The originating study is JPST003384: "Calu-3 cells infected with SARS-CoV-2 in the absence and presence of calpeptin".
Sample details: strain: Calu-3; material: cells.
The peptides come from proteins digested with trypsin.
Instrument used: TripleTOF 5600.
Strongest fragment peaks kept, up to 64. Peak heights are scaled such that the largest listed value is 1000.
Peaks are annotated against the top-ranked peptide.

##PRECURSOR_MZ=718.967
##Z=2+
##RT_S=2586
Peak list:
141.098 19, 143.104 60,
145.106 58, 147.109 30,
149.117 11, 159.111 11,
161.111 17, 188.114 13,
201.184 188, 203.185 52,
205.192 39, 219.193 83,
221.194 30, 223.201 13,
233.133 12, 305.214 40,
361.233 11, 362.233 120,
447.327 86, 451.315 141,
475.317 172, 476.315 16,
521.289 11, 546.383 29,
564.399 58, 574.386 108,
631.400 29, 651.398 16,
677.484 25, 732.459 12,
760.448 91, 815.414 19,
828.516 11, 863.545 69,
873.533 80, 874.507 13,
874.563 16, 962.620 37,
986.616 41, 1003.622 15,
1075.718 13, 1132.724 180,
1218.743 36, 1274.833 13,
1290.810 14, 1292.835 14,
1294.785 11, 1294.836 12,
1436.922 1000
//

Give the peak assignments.
y1 +K(+304.21): 451.32
y2 +I: 564.40
y3 +I: 677.48
y5 +GE: 863.55
y6 +V: 962.62
b1 +(+304.21)-G: 362.23
b2 +L: 475.32
b3 +V: 574.39
b4 +G: 631.40
b5 +E: 760.45
b6 +I: 873.53
b7 +I: 986.62
a2: 447.33
a5: 732.46
prec: 1436.92
tag ion: 305.21

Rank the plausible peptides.
(+304.21)-GLVGEIIK(+304.21)
Match probability: 99%

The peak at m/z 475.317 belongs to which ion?
Ion: b2. m/z: 475.317. Corresponds to the first 2 residues (GL), charge 1+.

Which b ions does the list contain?
b1, b2, b3, b4, b5, b6 and b7.

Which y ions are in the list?
y1, y2, y3, y5 and y6.

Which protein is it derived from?
Nucleoside diphosphate kinase A (NME1, P15531), residues 19 to 26; it is shared, with other genes numbering 1.